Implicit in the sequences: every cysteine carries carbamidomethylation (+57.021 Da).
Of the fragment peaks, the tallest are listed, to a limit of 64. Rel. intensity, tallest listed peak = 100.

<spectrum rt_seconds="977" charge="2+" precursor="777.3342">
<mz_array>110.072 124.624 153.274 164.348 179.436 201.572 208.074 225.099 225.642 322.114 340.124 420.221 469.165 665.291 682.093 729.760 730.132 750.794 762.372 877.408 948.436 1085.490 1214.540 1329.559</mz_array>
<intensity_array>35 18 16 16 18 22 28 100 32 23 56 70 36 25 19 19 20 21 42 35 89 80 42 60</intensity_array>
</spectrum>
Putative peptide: SHDEHADNLDTSGR
Reliability: confident, 99%
Competing matches: none found
Modified residues: none | Molecular formula: C60H92N22O27 | Error: +2.3 ppm | Intensity explained: 75% | Bond coverage: 7 of 13 | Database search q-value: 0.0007 | Order not shown by the fragments: S1-H2, N8-D10, T11-R14
Identified fragments:
110.072,immonium H
225.099,b2
322.114,b3-H2O
340.124,b3
420.221,y4
469.165,b4
665.291,y12^2
762.372,y7
877.408,y8
948.436,y9
1085.490,y10
1214.540,y11
1329.559,y12

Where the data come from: The sample under study is from Streptomyces peucetius subsp. caesius. The peptides come from proteins digested with trypsin. Acquisition: HCD on Q Exactive HF.